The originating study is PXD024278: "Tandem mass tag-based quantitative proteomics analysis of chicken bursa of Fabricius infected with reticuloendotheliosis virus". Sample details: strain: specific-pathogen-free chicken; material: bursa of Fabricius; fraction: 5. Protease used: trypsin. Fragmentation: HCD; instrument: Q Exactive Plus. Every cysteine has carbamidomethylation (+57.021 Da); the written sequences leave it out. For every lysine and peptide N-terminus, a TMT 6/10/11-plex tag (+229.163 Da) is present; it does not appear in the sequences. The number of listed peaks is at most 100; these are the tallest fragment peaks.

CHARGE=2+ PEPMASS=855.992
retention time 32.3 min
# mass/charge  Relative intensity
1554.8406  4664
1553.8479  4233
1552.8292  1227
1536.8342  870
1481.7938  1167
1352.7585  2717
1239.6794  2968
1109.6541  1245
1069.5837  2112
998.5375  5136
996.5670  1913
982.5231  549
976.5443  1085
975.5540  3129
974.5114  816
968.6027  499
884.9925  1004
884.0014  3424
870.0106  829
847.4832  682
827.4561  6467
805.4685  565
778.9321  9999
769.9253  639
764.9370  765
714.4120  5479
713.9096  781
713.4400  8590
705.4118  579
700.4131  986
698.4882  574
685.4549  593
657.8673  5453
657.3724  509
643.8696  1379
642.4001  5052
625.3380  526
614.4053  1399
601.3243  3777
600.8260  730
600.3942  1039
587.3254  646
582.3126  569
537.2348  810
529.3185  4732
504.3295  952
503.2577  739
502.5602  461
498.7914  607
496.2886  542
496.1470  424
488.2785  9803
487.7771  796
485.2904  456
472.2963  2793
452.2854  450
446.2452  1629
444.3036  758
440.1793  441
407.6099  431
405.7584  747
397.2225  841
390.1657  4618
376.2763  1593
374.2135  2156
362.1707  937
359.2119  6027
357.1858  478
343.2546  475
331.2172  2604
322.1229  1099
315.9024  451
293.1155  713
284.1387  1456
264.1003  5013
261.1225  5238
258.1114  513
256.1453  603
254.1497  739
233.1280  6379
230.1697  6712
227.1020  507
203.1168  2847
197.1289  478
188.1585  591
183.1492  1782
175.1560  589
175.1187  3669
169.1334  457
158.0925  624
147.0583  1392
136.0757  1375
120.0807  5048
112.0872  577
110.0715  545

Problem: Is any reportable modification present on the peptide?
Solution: None.

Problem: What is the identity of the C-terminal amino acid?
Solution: Arginine, i.e. R.

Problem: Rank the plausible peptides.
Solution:
1. ELGLAPWLVEQAR (secure)

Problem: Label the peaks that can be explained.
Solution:
mz,ion
175.12,y1
374.21,y3
503.26,y4
998.54,y8
1069.58,y9
1239.68,y11
1352.76,y12
359.21,b1
472.30,b2
529.32,b3
642.40,b4
713.44,b5
996.57,b7
1109.65,b8
158.09,y1-NH3
357.19,y3-NH3
331.22,a1
444.30,a2
614.41,a4
847.48,precursor-NH3²⁺
397.22,PWL internal
496.29,PWLV internal
112.09,imm(R-NH3)
230.17,whole tag

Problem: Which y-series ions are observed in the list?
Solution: y1, y3, y4, y8, y9, y11 and y12.

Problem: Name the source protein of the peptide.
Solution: Probable ATP-dependent RNA helicase DDX49 (DDX49, A0A8V1A7P4), residues 6 to 18.